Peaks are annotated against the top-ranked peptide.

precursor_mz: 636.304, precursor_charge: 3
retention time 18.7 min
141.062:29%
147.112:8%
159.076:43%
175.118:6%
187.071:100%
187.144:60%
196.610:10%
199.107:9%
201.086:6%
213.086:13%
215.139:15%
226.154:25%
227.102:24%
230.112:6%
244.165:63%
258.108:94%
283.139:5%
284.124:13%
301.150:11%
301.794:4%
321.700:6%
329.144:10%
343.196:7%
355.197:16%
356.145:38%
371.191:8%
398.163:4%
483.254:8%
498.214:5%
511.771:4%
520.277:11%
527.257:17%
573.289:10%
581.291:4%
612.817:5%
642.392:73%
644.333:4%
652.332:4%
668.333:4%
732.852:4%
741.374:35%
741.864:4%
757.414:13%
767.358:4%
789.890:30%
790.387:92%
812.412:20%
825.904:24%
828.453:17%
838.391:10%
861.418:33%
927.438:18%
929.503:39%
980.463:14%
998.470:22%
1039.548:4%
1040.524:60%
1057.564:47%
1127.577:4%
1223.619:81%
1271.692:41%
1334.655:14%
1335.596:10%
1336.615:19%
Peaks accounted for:
b2 187.071
b3 258.108
y12 1223.619
y2 244.165
a2 159.076
PEE internal 356.145
y7 741.374
y15^2+ 789.890
y2-H2O 226.154
PE internal 227.102
y10 998.470
y8 812.412
y9 927.438
y3-H2O 355.197
y13-H2O 1334.655
b10 980.463
DAP internal 284.124
a4 301.150
y5 573.289
b4 329.144
PE-CO internal 199.107
y7^2+ 371.191
y1 147.112
PKADA internal 483.254
a3 230.112
EA internal 201.086
PAAEE internal 498.214
PEEPKA internal 652.332
PEEPK internal 581.291
Candidates, best first:
1) GEAAPEEPKADAPAAEEPK (confident, 99%)
Modifications: none
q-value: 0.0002
Organism: Sordaria macrospora
Observed mass: 1905.890 Da
Residues whose order the peaks leave open: G1-E2, P5-E7, P8-K9, P13-A14, A15-E17

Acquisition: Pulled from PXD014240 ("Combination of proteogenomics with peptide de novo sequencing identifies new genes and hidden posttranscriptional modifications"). The sample was prepared from Sordaria macrospora. Recorded for this sample: strain: R19027 (wild type); genotype: wild type; genome: PRJNA391581; material: mycelium; time: 7 days; medium: BMM liquid medium; method: trypsin digestion, pH 8. Enzyme used for proteolysis: trypsin.